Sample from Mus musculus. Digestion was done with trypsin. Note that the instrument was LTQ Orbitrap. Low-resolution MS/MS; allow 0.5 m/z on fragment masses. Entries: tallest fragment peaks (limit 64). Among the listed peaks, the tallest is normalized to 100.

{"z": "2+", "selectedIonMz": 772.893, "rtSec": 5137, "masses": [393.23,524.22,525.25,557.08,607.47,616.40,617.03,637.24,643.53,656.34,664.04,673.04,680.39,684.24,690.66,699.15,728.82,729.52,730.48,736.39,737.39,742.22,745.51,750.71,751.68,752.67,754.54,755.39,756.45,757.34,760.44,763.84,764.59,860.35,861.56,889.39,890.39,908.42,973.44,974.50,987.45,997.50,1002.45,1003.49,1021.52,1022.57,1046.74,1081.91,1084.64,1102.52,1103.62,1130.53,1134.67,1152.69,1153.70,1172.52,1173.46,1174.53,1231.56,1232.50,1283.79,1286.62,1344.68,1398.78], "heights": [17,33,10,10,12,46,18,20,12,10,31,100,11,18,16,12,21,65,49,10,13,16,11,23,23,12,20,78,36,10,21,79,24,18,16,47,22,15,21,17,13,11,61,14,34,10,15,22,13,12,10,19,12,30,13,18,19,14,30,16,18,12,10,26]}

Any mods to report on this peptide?
Nope.

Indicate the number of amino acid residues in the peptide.
Residue count: 13.

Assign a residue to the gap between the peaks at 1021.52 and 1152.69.
Gap: 131.17 | Match: methionine (M) | Residue mass: 131.04

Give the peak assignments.
y3	393.23
y4	524.22
y10^2+	616.40
y5	637.24
b6	656.34
y11^2+	673.04
y12^2+	729.52
precursor-18^2+	763.84
y7	889.39
y7 13C	890.39
b8	908.42
y8	1002.45
y8 13C	1003.49
b9	1021.52
b9 13C	1022.57
y9	1130.53
b10-18	1134.67
b10	1152.69
b10 13C	1153.70
y10	1231.56
y10 13C	1232.50
y11	1344.68
b12	1398.78

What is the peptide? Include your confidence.
1) SILTQIDHIMMDK, probability 99%

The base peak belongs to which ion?
The ion at m/z 673.04 is y11^2+, corresponding to the last 11 residues (LTQIDHIMMDK), charge 2+.

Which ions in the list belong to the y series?
y3, y4, y5, y7, y8, y9, y10, y11 and y12.

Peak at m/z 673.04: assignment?
The peak at m/z 673.04 is assigned to y11^2+, which represents the last 11 residues (LTQIDHIMMDK), charge 2+.